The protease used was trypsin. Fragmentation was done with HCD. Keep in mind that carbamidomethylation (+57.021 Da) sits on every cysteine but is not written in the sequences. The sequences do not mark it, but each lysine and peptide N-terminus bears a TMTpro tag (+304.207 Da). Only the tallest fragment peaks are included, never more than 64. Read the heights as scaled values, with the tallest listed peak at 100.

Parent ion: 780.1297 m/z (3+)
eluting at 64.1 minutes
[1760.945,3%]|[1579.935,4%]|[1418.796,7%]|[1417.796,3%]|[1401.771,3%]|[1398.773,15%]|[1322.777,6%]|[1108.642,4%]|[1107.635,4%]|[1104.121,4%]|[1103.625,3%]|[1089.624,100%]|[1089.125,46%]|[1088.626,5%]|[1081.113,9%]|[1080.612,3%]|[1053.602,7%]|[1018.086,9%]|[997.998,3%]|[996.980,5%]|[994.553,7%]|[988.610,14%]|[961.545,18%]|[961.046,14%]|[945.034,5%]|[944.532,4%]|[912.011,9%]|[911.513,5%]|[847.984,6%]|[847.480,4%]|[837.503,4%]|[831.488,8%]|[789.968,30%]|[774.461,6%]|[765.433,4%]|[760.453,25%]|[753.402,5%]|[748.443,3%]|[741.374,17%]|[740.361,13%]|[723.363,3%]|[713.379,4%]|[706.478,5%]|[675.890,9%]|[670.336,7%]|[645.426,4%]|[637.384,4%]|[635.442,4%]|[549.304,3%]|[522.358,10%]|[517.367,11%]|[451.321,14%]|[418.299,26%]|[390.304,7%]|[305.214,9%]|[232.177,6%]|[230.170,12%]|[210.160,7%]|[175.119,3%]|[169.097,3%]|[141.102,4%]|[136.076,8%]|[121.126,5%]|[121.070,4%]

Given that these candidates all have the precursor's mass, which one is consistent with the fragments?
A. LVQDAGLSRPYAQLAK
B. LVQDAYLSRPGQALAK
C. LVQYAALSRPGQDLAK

It is B, LVQDAYLSRPGQALAK. The number of matched b and y ions is 14 for A, 18 for B and 10 for C.

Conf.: 0.99
Interpreted peaks: 1089.624 = b7-H2O | 789.968 = y12++ | 418.299 = b1 | 760.453 = b4 | 961.545 = y15++ 13C | 451.321 = y1 | 988.610 = y7 | 961.046 = y15++ | 517.367 = b2 | 522.358 = y2 | 305.214 = cleaved tag | 675.890 = b9++ | 912.011 = y14++ 13C | 831.488 = b5 | 136.076 = imm(Y) | 390.304 = a1 | 994.553 = b6 | 847.984 = y13++ 13C | 774.461 = prec-NH3+++ | 945.034 = b15++ 13C | 911.513 = y14++ | 706.478 = y4 | 635.442 = y3 | 645.426 = b3 | 1108.642 = b7 13C | 847.480 = y13++ | 944.532 = b15++ | 1107.635 = b7